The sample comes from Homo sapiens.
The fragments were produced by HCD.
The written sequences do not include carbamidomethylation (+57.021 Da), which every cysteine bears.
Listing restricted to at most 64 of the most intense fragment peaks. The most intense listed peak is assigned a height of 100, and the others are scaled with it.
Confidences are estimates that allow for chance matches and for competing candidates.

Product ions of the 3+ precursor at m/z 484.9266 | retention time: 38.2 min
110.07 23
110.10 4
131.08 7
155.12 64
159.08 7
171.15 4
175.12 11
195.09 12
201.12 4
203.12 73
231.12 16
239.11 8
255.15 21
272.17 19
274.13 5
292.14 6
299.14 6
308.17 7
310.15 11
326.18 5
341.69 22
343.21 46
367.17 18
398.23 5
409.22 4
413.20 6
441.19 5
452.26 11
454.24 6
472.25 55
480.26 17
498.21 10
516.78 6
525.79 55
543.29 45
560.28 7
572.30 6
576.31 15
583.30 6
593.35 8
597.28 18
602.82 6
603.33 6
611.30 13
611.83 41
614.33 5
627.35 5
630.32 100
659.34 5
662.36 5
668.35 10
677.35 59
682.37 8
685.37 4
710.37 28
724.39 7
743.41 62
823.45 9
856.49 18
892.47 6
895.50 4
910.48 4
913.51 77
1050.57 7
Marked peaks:
175.12  y1+
272.17  y2+
343.21  y3+
472.25  y4+
543.29  y5+
630.32  y6+
743.41  y7+
856.49  y8+
913.51  y9+
1050.57  y10+
525.79  y10++
576.31  y11++
611.83  y12++
677.35  y13++
231.12  b2+
597.28  b6+
299.14  b6++
710.37  b7+
823.45  b8+
910.48  b9+
255.15  y2-NH3+
326.18  y3-NH3+
454.24  y4-H2O+
895.50  y9-H2O+
516.78  y10-H2O++
602.82  y12-H2O++
668.35  y13-H2O++
892.47  b9-H2O+
203.12  a2+
682.37  a7+
131.08  SA-CO internal
159.08  SA internal
195.09  HG internal
201.12  LS internal
239.11  TH internal
292.14  ATH-H2O internal
308.17  HGI internal
310.15  ATH internal
367.17  ATHG internal
441.19  MATH internal
110.07  imm H
603.33  y12-H2O++ 13C
Shortlist: {"VMATHGILSAEAPR": 0.99}
Chemical formula: C62H105N19O19S; Error: +1.7 ppm; Explained intensity: 81%; Bonds covered: 13 of 13; Protein match: Phosphoribosyl pyrophosphate synthase-associated protein 1 (PRPSAP1, Q14558); Protein's organism: Homo sapiens; Observed mass: 1451.758 Da